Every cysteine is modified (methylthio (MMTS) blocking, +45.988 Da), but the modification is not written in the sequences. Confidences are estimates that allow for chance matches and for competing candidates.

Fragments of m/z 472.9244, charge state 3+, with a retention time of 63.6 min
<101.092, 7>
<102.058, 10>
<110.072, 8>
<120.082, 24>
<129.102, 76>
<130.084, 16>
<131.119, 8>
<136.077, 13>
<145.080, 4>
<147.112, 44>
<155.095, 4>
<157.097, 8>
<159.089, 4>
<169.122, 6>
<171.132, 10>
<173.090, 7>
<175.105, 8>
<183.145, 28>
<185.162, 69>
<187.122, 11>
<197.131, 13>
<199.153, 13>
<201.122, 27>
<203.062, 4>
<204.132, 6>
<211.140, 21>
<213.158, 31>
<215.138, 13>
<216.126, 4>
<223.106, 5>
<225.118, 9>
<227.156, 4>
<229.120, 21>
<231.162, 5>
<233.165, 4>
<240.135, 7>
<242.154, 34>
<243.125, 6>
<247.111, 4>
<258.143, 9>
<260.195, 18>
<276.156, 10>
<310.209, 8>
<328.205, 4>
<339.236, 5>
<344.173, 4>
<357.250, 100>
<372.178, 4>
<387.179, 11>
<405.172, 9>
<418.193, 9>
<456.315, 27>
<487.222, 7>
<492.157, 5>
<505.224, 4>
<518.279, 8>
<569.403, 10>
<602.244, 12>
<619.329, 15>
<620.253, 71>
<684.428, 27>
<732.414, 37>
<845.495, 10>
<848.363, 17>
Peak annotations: 147.112 (y1), 260.195 (y2), 357.250 (y3), 456.315 (y4), 569.403 (y5), 684.428 (y6), 418.193 (b4), 505.224 (b5), 620.253 (b6), 848.363 (b8), 129.102 (y1-H2O), 130.084 (y1-NH3), 339.236 (y3-H2O), 602.244 (b6-H2O)
Putative peptide: KSSDSDIDIVPLK
P(correct): 99%
Molecular formula: C61H105N15O23
Calculated monoisotopic mass: 1415.7508 Da
Mass error: +0.4 ppm
Explained intensity: 42%
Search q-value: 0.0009
Precursor neutral mass: 1415.751 Da

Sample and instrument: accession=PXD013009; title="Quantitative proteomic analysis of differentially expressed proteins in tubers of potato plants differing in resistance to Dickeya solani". Sample origin: Solanum tuberosum. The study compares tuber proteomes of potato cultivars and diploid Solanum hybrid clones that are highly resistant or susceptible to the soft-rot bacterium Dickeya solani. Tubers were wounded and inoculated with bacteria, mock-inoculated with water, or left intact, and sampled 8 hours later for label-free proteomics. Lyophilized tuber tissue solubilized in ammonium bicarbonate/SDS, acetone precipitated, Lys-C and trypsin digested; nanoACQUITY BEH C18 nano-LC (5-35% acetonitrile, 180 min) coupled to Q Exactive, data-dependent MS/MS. The sample: material: tuber tissue. Protein cleavage by trypsin. Instrument = Q Exactive.